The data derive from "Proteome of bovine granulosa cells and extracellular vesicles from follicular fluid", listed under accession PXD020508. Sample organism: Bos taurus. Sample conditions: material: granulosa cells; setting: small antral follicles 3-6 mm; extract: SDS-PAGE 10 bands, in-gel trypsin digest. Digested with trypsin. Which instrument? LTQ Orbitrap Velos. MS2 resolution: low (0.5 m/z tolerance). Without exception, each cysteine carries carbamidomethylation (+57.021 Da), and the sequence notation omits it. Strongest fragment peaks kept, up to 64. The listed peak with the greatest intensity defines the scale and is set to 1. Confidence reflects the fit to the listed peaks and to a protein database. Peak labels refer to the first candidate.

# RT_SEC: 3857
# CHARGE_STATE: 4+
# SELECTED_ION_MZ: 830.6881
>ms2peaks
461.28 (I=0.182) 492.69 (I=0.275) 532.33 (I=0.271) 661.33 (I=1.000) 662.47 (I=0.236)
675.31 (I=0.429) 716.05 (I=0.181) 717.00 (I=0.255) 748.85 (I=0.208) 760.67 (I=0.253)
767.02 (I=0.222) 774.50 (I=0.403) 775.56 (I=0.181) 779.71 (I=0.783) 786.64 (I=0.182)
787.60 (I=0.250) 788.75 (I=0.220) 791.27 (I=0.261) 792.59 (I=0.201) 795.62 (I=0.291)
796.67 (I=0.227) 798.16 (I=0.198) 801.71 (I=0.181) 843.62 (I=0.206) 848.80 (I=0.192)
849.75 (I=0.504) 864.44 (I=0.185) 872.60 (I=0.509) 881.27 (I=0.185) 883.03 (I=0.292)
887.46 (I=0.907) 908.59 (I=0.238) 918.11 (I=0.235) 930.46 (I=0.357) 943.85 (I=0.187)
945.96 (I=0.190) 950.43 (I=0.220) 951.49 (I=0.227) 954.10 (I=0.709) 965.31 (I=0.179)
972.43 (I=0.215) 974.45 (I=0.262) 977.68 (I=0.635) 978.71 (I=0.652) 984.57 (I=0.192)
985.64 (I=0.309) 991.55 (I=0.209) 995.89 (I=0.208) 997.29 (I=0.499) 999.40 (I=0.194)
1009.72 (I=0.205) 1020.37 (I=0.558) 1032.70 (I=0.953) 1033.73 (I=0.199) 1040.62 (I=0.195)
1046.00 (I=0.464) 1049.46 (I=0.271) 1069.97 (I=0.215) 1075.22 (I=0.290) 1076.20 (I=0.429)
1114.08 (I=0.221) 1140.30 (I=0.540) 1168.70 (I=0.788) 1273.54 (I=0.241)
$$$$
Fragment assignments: 461.28 (y(4)) | 532.33 (y(5)) | 661.33 (y(6)) | 774.50 (y(7)) | 887.46 (y(8)) | 984.57 (y(9)) | 999.40 (y(19)(2+)) | 978.71 (y(27)(3+)) | 1046.00 (y(29)(3+)) | 883.03 (b(16)(2+)) | 997.29 (b(18)(2+)) | 1032.70 (b(19)(2+)) | 1076.20 (b(20)(2+)) | 1140.30 (b(21)(2+)) | 760.67 (b(21)(3+)) | 1168.70 (b(22)(2+)) | 779.71 (b(22)(3+)) | 1273.54 (b(24)(2+)) | 849.75 (b(24)(3+)) | 930.46 (b(26)(3+)) | 954.10 (b(27)(3+)) | 977.68 (b(28)(3+)) | 1020.37 (b(29)(3+)) | 1049.46 (b(30)(3+)) | 775.56 (y(7) iso1)
What it could be: {"LASDPSQSFKVYATLRDLASQGPLLEAAQSR": "99%"}
Monoisotopic mass: 3318.7208 Da | Intensity explained: 57% | Bonds covered: 17 of 30 | Order not shown by the fragments: L1-A2, S3-D4, P5-Y12, A13-R16, D17-L18